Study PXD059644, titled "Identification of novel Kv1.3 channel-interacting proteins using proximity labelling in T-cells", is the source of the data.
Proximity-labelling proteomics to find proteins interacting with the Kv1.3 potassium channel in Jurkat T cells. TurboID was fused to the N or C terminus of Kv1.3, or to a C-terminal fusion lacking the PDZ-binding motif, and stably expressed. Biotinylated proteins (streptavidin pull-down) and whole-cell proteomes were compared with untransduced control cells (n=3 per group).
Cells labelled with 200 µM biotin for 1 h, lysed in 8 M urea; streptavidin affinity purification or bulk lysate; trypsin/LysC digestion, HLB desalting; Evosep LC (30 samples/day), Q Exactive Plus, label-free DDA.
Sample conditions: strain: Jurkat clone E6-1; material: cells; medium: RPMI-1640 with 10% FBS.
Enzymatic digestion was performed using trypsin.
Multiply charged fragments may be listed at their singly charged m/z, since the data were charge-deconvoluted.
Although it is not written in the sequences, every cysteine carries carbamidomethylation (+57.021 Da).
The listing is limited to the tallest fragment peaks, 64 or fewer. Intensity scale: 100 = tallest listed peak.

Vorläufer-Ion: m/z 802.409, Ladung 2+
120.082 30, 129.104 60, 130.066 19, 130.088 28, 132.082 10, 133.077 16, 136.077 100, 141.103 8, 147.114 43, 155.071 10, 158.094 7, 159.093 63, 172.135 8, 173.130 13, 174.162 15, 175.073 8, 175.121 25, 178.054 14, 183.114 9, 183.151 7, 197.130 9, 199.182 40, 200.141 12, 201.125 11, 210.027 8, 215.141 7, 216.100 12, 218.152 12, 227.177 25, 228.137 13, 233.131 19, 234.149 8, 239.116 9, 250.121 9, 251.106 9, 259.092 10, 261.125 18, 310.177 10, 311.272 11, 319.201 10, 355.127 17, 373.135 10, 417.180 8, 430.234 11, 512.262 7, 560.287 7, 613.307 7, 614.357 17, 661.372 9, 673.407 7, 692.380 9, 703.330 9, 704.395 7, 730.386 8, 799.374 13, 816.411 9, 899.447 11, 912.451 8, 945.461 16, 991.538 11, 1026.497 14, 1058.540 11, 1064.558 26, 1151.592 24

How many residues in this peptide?
A total of 14 residues.

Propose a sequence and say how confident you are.
LIVDHNIADYMTAK, probability 99%

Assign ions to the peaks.
129.104 = y1-H2O+; 130.088 = y1-NH3+; 136.077 = Y immonium; 147.114 = y1+; 199.182 = a2+; 200.141 = y2-H2O+; 201.125 = y2-NH3+; 218.152 = y2+; 227.177 = b2+; 319.201 = y3+; 613.307 = y5+; 692.380 = b6+; 799.374 = y7+; 912.451 = y8+; 991.538 = b9+; 1026.497 = y9+

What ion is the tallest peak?
m/z 136.077 is due to Y immonium, that is, the immonium ion of tyrosine.

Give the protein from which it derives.
Pre-mRNA-processing-splicing factor 8 (PRPF8, Q6P2Q9), residues 999 to 1012.

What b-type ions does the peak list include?
b2, b6 and b9.

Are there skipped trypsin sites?
Count: 0.